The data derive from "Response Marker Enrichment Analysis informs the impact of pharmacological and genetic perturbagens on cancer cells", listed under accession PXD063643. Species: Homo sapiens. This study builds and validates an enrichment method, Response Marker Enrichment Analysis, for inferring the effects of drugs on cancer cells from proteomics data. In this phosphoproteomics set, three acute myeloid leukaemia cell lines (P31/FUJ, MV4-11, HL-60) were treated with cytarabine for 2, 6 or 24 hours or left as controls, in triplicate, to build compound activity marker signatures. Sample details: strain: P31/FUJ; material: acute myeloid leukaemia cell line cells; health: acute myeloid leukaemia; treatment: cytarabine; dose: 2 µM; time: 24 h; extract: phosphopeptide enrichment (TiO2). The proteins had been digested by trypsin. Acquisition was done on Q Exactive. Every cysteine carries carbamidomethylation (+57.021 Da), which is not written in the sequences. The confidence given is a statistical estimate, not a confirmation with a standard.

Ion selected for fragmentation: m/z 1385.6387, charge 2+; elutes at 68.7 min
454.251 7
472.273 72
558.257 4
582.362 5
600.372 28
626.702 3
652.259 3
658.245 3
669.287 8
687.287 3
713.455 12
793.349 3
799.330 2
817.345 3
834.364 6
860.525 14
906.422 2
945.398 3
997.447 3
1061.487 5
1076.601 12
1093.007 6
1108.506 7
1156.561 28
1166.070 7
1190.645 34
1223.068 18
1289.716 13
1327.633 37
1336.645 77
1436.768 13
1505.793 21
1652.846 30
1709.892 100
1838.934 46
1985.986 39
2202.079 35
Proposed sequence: NIDQSEFEGFS(+79.97)FVNSEFLKPEVK, firm, 99%
Molecular formula: C123H181N28O43P
Monoisotopic mass: 2769.2575 Da
Share of listed intensity explained: 77%
Bonds covered: 11 of 22
Taxon: Homo sapiens
Labelled peaks: 472.273 y4; 558.257 b5; 582.362 y5-H2O; 600.372 y5; 669.287 b6-H2O; 687.287 b6; 713.455 y6; 817.345 b7-NH3; 834.364 b7; 860.525 y7; 945.398 b8-H2O; 1076.601 y9; 1190.645 y10; 1289.716 y11; 1336.645 parent-H3PO4++; 1436.768 y12; 1505.793 y13-H3PO4; 1709.892 y15-H3PO4; 1838.934 y16-H3PO4; 1985.986 y17-H3PO4; 2202.079 y19-H3PO4